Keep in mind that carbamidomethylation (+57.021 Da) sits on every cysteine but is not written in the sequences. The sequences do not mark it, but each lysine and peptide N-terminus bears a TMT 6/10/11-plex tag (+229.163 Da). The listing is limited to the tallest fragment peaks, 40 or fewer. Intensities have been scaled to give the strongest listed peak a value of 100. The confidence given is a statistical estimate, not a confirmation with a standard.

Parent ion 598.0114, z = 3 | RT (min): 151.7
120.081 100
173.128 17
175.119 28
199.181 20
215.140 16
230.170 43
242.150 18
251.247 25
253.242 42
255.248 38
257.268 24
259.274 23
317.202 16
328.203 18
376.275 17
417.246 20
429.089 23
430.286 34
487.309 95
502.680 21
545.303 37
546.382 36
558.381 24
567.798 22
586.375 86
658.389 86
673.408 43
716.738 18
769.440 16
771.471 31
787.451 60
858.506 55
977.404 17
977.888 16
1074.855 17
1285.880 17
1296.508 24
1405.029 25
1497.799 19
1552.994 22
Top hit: SIGVSNFSILQLER
Conf.: 0.99
Chemical formula: C77[13C]4H135N20[15N]O24 | Theoretical neutral mass: 1791.0093 Da | Precursor mass error: +1.7 ppm | Share of listed intensity explained: 60% | Cleavages seen: 12 of 13 | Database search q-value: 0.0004 | Neutral mass: 1791.012 Da
Assigned peaks:
175.12,y1+
417.25,y3+
545.30,y4+
658.39,y5+
771.47,y6+
858.51,y7+
317.20,b1+
430.29,b2+
487.31,b3+
586.38,b4+
673.41,b5+
787.45,b6+
769.44,b6-H2O+
558.38,a4+
242.15,internal LQ
120.08,immonium F
230.17,tag ion

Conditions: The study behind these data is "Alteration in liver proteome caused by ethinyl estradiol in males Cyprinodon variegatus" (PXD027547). Sample from Cyprinodon variegatus. Recorded for this sample: run type: fraction series; material: liver; sex: male; TMT mix: 5 ethinyl estradiol 100 ng/L pools and 5 solvent control (DMSO) pools; time: 7 days exposure. Proteins were cut into peptides with trypsin. Acquired on LTQ Orbitrap Elite.